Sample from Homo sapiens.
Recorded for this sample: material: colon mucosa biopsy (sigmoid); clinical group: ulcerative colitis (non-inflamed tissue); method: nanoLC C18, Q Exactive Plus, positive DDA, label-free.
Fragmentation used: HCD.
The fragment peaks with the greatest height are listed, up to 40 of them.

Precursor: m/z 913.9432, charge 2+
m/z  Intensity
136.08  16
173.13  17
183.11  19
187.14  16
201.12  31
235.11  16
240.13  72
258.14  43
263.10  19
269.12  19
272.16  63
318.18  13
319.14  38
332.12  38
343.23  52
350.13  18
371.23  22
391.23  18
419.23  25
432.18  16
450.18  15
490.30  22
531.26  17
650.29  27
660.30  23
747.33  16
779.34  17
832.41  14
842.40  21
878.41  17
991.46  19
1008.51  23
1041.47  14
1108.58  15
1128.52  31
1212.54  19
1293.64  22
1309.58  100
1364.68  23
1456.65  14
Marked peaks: y2 at 319.14, y3 at 450.18, y5 at 650.29, y6 at 779.34, y7 at 878.41, y8 at 1041.47, y10 at 1212.54, y11 at 1309.58, y12 at 1456.65, b2 at 201.12, b3 at 258.14, b4 at 371.23, b2-H2O at 183.11, b3-H2O at 240.13, a2 at 173.13, a4 at 343.23, int PGN at 269.12, int TGL at 272.16, int GLF at 318.18, int TGLF at 419.23, int PGNY at 432.18, int PGNYV at 531.26, int PGNYVE at 660.30, Y immonium at 136.08
Interpretation: VTGLFPGNYVESIMHY [very high]
Modified residues: none | Chemical formula: C85H123N19O24S | Calculated monoisotopic mass: 1825.8709 Da | Mass error: +0.5 ppm | Share of listed intensity explained: 68% | Bonds covered: 11 of 15